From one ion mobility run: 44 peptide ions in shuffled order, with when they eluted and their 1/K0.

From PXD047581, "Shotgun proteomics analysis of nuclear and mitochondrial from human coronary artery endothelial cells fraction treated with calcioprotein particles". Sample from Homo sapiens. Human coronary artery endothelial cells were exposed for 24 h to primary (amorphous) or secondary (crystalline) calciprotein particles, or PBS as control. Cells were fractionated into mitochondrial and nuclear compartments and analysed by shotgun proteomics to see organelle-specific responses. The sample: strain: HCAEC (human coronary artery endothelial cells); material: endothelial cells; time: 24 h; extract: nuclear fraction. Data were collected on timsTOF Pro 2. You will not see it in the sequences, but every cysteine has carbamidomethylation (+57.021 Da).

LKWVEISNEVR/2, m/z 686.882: 26.2 min, 1/K0 0.992
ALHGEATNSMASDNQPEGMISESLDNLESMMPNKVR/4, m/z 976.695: 47.6 min, 1/K0 1.037
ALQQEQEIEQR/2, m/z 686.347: 11.5 min, 1/K0 0.963
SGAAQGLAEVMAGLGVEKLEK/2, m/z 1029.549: 45.0 min, 1/K0 1.296
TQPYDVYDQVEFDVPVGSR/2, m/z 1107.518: 42.1 min, 1/K0 1.196
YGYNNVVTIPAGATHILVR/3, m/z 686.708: 39.1 min, 1/K0 0.993
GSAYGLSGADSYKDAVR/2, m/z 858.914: 18.8 min, 1/K0 1.151
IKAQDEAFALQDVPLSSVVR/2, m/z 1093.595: 41.8 min, 1/K0 1.250
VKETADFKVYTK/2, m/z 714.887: 12.0 min, 1/K0 1.028
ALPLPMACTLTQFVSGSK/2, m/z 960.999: 50.7 min, 1/K0 1.156
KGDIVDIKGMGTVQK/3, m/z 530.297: 17.7 min, 1/K0 0.833
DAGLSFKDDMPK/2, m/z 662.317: 23.0 min, 1/K0 0.986
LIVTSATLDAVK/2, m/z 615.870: 30.4 min, 1/K0 0.944
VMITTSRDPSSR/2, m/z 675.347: 9.7 min, 1/K0 0.974
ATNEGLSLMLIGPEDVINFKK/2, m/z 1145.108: 48.9 min, 1/K0 1.349
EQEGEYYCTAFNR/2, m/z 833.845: 20.8 min, 1/K0 1.028
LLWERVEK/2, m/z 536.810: 18.7 min, 1/K0 0.891
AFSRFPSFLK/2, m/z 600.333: 30.1 min, 1/K0 0.921
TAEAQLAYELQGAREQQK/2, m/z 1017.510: 22.5 min, 1/K0 1.190
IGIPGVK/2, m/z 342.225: 19.9 min, 1/K0 0.689
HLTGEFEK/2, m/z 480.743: 8.7 min, 1/K0 0.848
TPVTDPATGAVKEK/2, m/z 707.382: 11.0 min, 1/K0 0.985
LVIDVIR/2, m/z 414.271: 30.1 min, 1/K0 0.767
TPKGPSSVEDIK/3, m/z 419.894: 10.7 min, 1/K0 0.763
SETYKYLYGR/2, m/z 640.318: 14.2 min, 1/K0 0.947
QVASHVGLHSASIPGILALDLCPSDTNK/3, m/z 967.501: 41.8 min, 1/K0 1.056
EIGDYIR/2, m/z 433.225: 18.1 min, 1/K0 0.805
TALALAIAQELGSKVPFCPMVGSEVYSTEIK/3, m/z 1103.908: 51.9 min, 1/K0 1.164
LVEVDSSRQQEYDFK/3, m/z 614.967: 19.3 min, 1/K0 0.833
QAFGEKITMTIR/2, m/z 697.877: 23.9 min, 1/K0 1.006
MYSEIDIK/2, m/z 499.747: 20.5 min, 1/K0 0.839
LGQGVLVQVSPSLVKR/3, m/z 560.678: 31.1 min, 1/K0 0.849
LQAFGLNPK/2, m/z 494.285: 22.9 min, 1/K0 0.842
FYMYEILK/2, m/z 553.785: 38.8 min, 1/K0 0.893
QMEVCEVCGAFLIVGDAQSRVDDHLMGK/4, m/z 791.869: 44.9 min, 1/K0 0.997
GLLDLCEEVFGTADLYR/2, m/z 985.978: 51.6 min, 1/K0 1.165
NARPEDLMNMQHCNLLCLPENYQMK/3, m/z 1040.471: 40.8 min, 1/K0 1.050
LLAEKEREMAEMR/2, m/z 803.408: 14.8 min, 1/K0 1.076
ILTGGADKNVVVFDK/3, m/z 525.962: 23.9 min, 1/K0 0.776
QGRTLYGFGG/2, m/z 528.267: 20.5 min, 1/K0 0.863
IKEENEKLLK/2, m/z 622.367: 8.3 min, 1/K0 0.926
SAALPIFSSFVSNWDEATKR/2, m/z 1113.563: 50.1 min, 1/K0 1.278
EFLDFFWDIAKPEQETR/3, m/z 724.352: 51.3 min, 1/K0 0.851
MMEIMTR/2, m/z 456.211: 19.0 min, 1/K0 0.800